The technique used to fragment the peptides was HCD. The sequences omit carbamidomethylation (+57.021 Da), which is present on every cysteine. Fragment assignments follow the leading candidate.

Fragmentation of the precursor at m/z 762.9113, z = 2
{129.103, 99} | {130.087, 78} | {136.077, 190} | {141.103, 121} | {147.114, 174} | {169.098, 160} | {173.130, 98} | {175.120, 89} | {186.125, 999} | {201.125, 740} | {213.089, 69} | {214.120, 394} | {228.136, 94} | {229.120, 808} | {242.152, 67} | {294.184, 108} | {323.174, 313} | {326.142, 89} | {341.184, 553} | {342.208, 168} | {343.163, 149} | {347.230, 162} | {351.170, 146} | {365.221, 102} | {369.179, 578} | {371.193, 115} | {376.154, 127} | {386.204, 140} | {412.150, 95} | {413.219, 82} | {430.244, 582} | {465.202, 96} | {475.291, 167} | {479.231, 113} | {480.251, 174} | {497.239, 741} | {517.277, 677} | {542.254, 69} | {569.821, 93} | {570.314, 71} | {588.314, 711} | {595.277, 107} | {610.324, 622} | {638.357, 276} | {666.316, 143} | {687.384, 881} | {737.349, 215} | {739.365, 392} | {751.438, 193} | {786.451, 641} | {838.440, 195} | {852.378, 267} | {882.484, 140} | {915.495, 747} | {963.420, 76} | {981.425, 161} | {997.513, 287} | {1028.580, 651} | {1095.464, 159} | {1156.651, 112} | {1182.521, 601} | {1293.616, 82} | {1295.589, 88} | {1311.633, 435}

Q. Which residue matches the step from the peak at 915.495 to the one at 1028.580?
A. The observed gap, 113.085, agrees with the residue mass of leucine or isoleucine (L/I), 113.084.

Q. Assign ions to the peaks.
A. 175.120 (y1+ +R); 430.244 (y4+ +PAS); 517.277 (y5+ +S); 588.314 (y6+ +A); 687.384 (y7+ +V); 786.451 (y8+ +V); 915.495 (y9+ +E); 1028.580 (y10+ +L); 369.179 (b4+); 497.239 (b5+ +Q); 610.324 (b6+ +L); 739.365 (b7+ +E); 838.440 (b8+ +V); 413.219 (y4-NH3+); 569.821 (y11-H2O++); 570.314 (y11-NH3++); 351.170 (b4-H2O+); 479.231 (b5-H2O+); 341.184 (a4+); 141.103 (int. PA-CO); 169.098 (int. PA); 173.130 (int. TV-CO); 201.125 (int. TV); 228.136 (int. VQ); 229.120 (int. EV); 242.152 (int. QL); 342.208 (int. LEV); 343.163 (int. SPAS); 371.193 (int. QLE); 386.204 (int. GTVQ)

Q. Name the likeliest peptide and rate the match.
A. [-17.0265]-QGTVQLEVVASPASR
Estimated probability: 0.98

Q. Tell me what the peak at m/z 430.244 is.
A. The ion at m/z 430.244 is y4+, corresponding to the last 4 residues (PASR), charge 1+.